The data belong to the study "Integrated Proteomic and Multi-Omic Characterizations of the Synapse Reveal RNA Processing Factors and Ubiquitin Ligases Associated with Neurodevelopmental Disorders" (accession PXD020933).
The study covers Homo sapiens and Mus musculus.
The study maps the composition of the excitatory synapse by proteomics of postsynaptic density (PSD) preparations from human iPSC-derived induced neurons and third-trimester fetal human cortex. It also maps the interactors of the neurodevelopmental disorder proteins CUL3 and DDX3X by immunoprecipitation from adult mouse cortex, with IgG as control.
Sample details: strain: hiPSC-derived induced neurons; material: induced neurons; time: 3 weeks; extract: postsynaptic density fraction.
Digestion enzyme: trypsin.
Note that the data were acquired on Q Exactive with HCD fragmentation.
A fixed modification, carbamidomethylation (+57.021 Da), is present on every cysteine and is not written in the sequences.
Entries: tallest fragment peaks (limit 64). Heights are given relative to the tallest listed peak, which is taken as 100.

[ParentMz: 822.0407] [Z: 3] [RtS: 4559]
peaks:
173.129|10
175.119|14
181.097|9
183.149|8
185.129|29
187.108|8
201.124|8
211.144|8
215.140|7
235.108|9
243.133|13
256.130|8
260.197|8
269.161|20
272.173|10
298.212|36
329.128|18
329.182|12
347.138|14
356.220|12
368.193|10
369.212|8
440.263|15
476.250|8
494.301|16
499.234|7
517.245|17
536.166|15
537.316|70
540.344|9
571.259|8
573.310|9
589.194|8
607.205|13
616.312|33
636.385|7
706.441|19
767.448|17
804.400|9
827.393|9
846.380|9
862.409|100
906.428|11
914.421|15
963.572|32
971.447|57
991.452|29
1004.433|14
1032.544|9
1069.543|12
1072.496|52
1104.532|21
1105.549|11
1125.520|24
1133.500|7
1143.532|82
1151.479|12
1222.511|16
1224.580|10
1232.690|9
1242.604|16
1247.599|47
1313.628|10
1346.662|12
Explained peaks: 1143.532 [y10] | 971.447 [y8] | 1072.496 [y9] | 616.312 [b6] | 1125.520 [y10-H2O] | 329.128 [b3-H2O] | 517.245 [b5] | 494.301 [y4] | 1242.604 [y11] | 1222.511 [b12] | 914.421 [y7] | 1004.433 [b10] | 347.138 [b3] | 329.182 [VATG internal] | 1151.479 [b11] | 1224.580 [y11-H2O] | 1313.628 [y12] | 827.393 [y6] | 187.108 [b2] | 260.197 [y2] | 499.234 [b5-H2O]
Best hit: VSCLGVTDDGM(+15.99)AVATGSW(+31.99)DSFLK, probability 90%
Chemical formula: C104H162N26O39S2 | Precursor mass error: +2.8 ppm | Bonds covered: 14 of 22 | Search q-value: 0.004 | Measured neutral mass: 2463.100 Da